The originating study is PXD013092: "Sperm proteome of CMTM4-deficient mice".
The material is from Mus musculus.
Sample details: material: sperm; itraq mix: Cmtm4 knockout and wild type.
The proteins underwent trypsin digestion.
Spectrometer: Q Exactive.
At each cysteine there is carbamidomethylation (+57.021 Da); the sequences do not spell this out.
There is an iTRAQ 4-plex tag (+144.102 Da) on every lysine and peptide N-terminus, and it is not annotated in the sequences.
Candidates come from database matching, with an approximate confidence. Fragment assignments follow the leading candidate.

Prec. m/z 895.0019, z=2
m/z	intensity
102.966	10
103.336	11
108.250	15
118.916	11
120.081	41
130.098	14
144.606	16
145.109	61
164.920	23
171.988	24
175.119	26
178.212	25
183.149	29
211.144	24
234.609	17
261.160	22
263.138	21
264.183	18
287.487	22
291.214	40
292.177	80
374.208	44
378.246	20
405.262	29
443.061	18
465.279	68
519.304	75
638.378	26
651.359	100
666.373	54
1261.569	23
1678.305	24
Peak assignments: {"291.21": "y1", "378.25": "y2", "465.28": "y3", "651.36": "y4", "292.18": "b1", "405.26": "b2", "519.30": "b3", "666.37": "b4", "264.18": "a1", "638.38": "a4", "183.15": "int(PI-CO)", "211.14": "int(PI)", "263.14": "int(YV)", "374.21": "int(PIY)", "120.08": "immonium F", "145.11": "tag ion"}
Suggested sequence: FINFPIYVWSSK
P(correct): 99%
Elemental formula: C84[13C]6H129N17[15N]2O19
Precursor mass error: +2.1 ppm
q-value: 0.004
From protein: Endoplasmin (Hsp90b1, P08113)
Residues: 274-285
Protein's organism: Mus musculus
Measured neutral mass: 1787.989 Da
Cleavage: one end was not made by the enzyme
Stretches of unproven order: P5-V8